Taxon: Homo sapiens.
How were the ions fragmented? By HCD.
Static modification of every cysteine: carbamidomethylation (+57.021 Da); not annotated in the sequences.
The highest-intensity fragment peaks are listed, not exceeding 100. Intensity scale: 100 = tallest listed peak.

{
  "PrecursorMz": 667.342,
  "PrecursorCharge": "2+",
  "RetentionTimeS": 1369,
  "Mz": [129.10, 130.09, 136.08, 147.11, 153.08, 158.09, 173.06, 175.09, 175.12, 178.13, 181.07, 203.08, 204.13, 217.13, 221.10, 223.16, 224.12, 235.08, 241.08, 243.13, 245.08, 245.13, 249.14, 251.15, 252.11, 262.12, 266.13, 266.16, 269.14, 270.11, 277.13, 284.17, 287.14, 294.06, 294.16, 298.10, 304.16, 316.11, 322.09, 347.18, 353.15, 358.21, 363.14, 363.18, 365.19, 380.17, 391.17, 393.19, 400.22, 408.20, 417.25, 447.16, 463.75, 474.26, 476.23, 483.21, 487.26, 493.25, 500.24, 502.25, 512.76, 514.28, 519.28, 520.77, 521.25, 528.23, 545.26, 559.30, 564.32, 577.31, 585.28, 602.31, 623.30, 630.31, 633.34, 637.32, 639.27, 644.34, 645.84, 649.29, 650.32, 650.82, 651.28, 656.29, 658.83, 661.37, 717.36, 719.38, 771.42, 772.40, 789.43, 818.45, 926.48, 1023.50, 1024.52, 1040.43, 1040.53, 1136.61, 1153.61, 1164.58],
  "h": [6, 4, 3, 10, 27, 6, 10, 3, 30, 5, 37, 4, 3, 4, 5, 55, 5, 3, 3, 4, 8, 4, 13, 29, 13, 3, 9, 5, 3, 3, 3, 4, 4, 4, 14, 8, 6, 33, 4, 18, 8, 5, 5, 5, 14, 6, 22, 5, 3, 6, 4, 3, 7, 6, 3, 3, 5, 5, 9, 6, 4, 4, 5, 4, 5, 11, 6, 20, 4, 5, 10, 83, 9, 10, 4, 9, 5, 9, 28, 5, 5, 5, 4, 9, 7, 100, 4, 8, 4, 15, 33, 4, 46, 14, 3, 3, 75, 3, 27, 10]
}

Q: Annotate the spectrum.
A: 175.12 [y1], 304.16 [y2], 417.25 [y3], 564.32 [y4], 661.37 [y5], 789.43 [y6], 926.48 [y7], 463.75 [y7²⁺], 1040.53 [y8], 520.77 [y8²⁺], 1153.61 [y9], 577.31 [y9²⁺], 181.07 [b1], 294.16 [b2], 408.20 [b3], 545.26 [b4], 158.09 [y1-NH3], 287.14 [y2-NH3], 400.22 [y3-NH3], 644.34 [y5-NH3], 771.42 [y6-H2O], 772.40 [y6-NH3], 1023.50 [y8-NH3], 391.17 [b3-NH3], 528.23 [b4-NH3], 656.29 [b5-NH3], 153.08 [a1], 266.16 [a2], 658.83 [parent-NH3²⁺], 217.13 [int(PF-CO)], 224.12 [int(NH-CO)], 243.13 [int(LE)], 245.13 [int(PF)], 252.11 [int(NH)], 266.13 [int(HQ)], 358.21 [int(PFL)], 363.18 [int(HQP)], 365.19 [int(INH)], 380.17 [int(NHQ)], 487.26 [int(PFLE)], 493.25 [int(INHQ)]

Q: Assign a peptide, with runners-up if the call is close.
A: [Carbamyl]-HINHQPFLER, 99%

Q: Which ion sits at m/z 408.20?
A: It is b3 at m/z 408.20: the first 3 residues (HIN), charge 1+.